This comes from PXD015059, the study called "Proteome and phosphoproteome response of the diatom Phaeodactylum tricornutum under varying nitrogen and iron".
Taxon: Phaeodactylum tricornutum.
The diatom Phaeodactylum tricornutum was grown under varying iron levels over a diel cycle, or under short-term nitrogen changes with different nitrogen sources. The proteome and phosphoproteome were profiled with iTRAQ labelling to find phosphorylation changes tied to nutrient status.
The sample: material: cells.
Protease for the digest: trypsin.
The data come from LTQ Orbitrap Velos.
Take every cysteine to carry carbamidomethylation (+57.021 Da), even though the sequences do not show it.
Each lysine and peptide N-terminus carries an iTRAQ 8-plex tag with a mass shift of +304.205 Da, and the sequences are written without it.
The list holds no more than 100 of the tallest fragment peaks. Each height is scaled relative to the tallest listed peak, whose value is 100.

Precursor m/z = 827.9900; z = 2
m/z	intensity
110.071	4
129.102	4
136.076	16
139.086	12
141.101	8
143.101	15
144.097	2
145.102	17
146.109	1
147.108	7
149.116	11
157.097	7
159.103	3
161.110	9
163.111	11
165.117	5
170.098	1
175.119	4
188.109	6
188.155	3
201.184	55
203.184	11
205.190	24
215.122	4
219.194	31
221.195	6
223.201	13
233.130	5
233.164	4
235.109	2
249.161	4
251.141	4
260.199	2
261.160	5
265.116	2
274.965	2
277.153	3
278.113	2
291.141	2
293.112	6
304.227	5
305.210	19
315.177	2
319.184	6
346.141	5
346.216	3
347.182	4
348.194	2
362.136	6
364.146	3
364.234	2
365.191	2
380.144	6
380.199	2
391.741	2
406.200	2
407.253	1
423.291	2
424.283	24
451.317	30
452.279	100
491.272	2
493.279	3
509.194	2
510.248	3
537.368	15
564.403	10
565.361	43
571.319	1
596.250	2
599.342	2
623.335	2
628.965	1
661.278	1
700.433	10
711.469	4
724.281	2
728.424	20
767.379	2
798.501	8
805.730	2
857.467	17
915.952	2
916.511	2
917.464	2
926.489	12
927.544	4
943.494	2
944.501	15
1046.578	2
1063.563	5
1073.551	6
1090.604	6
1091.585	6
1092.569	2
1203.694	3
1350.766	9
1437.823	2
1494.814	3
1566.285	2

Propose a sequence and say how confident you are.
* FLYESFLK, probability 0.99

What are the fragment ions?
451.317 (y1) | 564.403 (y2) | 711.469 (y3) | 798.501 (y4) | 927.544 (y5) | 1090.604 (y6) | 1203.694 (y7) | 452.279 (b1) | 565.361 (b2) | 728.424 (b3) | 857.467 (b4) | 944.501 (b5) | 1091.585 (b6) | 926.489 (b5-H2O) | 1073.551 (b6-H2O) | 424.283 (a1) | 537.368 (a2) | 700.433 (a3) | 916.511 (a5) | 233.164 (FL-CO internal) | 235.109 (SF internal) | 249.161 (LY-CO internal) | 261.160 (FL internal) | 265.116 (YE-CO internal) | 277.153 (LY internal) | 293.112 (YE internal) | 348.194 (SFL internal) | 362.136 (YES-H2O internal) | 380.144 (YES internal) | 136.076 (Imm-Y) | 305.210 (intact tag)

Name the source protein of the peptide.
Receptor expression-enhancing protein (PTTT1_LOCUS26660, A0A8J9TNQ9), residues 107 to 114.

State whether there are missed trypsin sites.
Zero.

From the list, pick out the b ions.
b1, b2, b3, b4, b5 and b6.

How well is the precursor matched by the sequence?
The calculated value is m/z 827.9869, and the resulting error is +3.8 ppm.